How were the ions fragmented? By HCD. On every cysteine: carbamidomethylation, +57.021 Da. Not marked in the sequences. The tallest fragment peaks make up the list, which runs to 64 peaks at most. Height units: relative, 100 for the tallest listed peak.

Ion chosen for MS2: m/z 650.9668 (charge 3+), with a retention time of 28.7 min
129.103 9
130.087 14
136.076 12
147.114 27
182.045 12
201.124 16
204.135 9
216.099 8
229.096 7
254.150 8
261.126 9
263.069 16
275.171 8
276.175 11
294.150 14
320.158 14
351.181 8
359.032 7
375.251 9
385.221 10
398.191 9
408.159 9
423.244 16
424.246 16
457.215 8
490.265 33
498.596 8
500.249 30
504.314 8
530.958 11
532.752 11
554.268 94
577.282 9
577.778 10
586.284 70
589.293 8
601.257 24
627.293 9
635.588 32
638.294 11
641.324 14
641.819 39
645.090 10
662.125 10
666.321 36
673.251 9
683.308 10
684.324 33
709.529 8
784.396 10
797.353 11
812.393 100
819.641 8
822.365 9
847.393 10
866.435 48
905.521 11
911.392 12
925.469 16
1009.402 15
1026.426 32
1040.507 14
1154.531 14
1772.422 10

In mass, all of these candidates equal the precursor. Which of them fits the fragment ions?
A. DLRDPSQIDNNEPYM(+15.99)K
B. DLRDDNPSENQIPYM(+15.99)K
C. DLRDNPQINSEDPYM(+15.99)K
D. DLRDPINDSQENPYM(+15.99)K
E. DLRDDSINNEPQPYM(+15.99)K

A
Ion types: b and y; matched: 14 for A, 6 for B, 7 for C, 9 for D and 6 for E.

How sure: near certain
Fragment assignments: 129.10 [y1-H2O], 130.09 [y1-NH3], 136.08 [imm. Y], 147.11 [y1], 201.12 [a2], 216.10 [internal-SQ], 229.10 [internal-NN], 261.13 [internal-PY], 294.15 [y2], 385.22 [b3], 398.19 [b7-NH3++], 408.16 [internal-PYM(+15.99)], 457.22 [y3], 490.27 [y4-CH4SO], 500.25 [b4], 554.27 [y4], 577.78 [b10++], 666.32 [b6-H2O], 683.31 [y5], 784.40 [a7], 797.35 [y6], 812.39 [b7], 847.39 [y7-CH4SO], 911.39 [y7], 925.47 [b8], 1009.40 [y8-NH3], 1026.43 [y8], 1040.51 [b9]